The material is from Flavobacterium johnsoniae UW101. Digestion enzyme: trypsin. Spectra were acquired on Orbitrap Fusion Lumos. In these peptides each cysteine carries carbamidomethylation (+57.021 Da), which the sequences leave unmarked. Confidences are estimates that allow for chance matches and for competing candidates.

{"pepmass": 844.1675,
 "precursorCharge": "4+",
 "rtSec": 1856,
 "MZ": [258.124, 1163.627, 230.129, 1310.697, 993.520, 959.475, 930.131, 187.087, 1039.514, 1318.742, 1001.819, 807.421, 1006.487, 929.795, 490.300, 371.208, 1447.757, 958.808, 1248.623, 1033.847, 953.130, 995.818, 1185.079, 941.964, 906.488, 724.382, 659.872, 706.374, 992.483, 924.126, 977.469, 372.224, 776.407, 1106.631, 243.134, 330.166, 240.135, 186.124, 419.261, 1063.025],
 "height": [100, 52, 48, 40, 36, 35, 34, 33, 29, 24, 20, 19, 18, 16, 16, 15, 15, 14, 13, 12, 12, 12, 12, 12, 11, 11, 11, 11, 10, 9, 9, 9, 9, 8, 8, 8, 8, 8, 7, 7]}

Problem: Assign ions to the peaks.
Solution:
y4: 419.261
y5 +A: 490.300
y7 +TD: 706.374
y8 +T: 807.421
y9 +V: 906.488
y10 +S: 993.520
y12 +GI: 1163.627
y13 +F: 1310.697
y14 +H: 1447.757
y14(2+): 724.382
y18(2+): 941.964
y19(2+) +E: 1006.487
y20(2+) +I: 1063.025
y23(2+) +KEN: 1248.623
y26(3+) +PGH: 929.795
y27(3+) +S: 958.808
y28(3+) +E: 1001.819
y29(3+) +L: 1039.514
b2 +AW: 258.124
b3 +L: 371.208
a2: 230.129
GK internal: 186.124
LE internal: 243.134
LES internal: 330.166
y26(3+) M+1: 930.131

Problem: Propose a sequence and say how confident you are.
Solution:
1. AWLESPGHKENIEGNYTHFGISVTTDASGKK [0.99]

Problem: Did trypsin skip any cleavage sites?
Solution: 2 altogether: after K9 and K30.

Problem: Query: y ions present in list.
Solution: y4, y5, y7, y8, y9, y10, y12, y13, y14, y18, y19, y20, y23, y26, y27, y28 and y29.